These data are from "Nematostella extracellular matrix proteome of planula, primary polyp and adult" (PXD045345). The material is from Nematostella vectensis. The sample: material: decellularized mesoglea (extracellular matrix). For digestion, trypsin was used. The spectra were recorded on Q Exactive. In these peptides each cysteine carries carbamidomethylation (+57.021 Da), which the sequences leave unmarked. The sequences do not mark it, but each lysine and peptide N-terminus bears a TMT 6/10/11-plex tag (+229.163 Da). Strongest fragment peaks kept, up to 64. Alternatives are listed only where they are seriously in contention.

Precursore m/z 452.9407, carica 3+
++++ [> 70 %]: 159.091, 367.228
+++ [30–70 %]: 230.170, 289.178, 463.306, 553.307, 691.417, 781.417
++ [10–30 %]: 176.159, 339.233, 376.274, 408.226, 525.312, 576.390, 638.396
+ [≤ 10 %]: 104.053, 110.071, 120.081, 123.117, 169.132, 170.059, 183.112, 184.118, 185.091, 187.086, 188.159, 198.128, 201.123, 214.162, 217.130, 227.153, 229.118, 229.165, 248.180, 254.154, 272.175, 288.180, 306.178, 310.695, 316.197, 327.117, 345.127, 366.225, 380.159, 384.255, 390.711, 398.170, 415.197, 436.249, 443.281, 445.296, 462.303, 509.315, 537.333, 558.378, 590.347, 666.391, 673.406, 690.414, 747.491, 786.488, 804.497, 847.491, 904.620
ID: HWLDLSK
ID confidence: 99%
Modifications: only the fixed ones; Monoisotopic mass: 1355.7967 Da; Matched intensity: 81%; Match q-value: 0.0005; Precursor neutral mass: 1355.800 Da; Stretches of unproven order: none
Marked peaks:
110.071	immonium H
159.091	immonium W
183.112	int. LS-H2O
184.118	b1^2+
201.123	int. LS
229.118	int. LD
230.170	tag ion
339.233	a1
367.228	b1
376.274	y1
415.197	int. WLD
445.296	y2-H2O
463.306	y2
525.312	a2
553.307	b2
558.378	y3-H2O
576.390	y3
638.396	a3
666.391	b3
673.406	y4-H2O
691.417	y4
781.417	b4
786.488	y5-H2O
804.497	y5